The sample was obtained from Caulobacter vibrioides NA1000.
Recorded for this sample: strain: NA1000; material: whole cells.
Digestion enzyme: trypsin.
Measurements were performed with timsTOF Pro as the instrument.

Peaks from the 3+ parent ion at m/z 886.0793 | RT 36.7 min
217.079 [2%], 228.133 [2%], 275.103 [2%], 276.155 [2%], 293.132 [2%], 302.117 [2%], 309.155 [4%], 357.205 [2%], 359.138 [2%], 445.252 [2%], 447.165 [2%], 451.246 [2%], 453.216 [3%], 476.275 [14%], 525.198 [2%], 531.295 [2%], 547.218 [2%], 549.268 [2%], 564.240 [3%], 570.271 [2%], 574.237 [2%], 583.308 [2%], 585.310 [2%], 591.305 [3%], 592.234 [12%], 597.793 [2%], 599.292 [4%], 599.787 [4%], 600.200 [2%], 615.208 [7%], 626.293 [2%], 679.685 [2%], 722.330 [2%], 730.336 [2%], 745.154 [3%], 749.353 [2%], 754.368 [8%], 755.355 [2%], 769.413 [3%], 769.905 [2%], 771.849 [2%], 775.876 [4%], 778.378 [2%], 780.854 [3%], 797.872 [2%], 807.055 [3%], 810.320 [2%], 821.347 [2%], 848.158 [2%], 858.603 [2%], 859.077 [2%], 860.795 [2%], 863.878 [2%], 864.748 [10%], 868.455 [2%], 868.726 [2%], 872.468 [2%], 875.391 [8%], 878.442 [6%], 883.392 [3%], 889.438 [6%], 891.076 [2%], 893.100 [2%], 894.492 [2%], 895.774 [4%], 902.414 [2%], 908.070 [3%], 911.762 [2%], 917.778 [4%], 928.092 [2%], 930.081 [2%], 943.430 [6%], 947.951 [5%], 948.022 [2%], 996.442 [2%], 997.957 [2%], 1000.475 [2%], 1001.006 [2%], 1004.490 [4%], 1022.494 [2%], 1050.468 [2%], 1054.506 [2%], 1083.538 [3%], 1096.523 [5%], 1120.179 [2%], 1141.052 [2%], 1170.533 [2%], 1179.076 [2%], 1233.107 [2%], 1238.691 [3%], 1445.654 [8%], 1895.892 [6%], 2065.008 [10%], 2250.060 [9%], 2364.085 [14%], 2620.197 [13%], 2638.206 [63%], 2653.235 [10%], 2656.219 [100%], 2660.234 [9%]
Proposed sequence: QYNGEGIQHLAM[Oxidation]TTDNIYDTVEK (prob. 0.90)
Precursor mass error: +1.4 ppm; Intensity explained: 45%; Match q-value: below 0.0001; Species: Caulobacter vibrioides; Precursor neutral mass: 2655.216 Da
Fragment assignments:
* 275.103 = b2-NH3
* 276.155 = y2
* 476.275 = y4
* 564.240 = a5
* 574.237 = b5-H2O
* 591.305 = y5
* 592.234 = b5
* 597.793 = b11-NH3++
* 599.292 = y10++
* 730.336 = b13++
* 754.368 = y6
* 771.849 = b14-H2O++
* 780.854 = b14++
* 864.748 = prec-CH4SO+++
* 875.391 = y15-NH3++
* 943.430 = b17-NH3++
* 947.951 = y16++
* 1004.490 = y17++
* 1096.523 = y9
* 1445.654 = y12
* 2065.008 = y18
* 2364.085 = b21-NH3
* 2656.219 = prec